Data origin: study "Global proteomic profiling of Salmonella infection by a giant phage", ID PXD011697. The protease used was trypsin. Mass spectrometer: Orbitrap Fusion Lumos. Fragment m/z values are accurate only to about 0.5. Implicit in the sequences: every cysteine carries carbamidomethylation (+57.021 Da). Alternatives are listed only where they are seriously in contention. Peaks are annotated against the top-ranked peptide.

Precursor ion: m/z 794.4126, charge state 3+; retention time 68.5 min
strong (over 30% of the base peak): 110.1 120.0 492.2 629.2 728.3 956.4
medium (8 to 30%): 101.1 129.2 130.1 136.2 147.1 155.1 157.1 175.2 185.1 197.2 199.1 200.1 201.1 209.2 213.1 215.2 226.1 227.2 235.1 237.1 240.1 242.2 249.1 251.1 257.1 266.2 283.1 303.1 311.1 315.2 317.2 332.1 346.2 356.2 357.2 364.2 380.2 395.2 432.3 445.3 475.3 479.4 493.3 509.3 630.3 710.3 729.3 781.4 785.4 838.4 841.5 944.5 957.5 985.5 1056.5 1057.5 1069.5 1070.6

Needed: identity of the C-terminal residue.
Arginine (R).

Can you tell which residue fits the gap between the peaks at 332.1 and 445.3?
The distance between the peaks is 113.2, which fits the residue mass of leucine or isoleucine (L/I), 113.1.

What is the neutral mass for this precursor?
2380.216 Da; that is (m/z − 1.00728) times 3.

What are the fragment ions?
  175.2 y1 +R
  395.2 y3 +YG
  492.2 y4 +P
  629.2 y5 +H
  728.3 y6 +V
  841.5 y7 +I
  956.4 y8 +D
  1069.5 y9 +L
  185.1 b2 +SP
  332.1 b3 +F
  445.3 b4 +I
  710.3 b6 +HQ
  838.4 b7 +Q
  985.5 b8 +F
  1056.5 b9 +A
  157.1 y1-H2O or a2
  110.1 imm. H
  120.0 imm. F
  136.2 imm. Y
  630.3 y5 isotope
  729.3 y6 isotope
  957.5 y8 isotope
  1070.6 y9 isotope

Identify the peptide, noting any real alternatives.
* SPFIHQQFAQQLDIVHPYGR - near certain

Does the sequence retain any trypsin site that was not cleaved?
No, none.

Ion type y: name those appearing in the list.
y1, y3, y4, y5, y6, y7, y8 and y9.

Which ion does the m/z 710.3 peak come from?
The ion b6 gives the peak at m/z 710.3; it corresponds to the first 6 residues (SPFIHQ), charge 1+.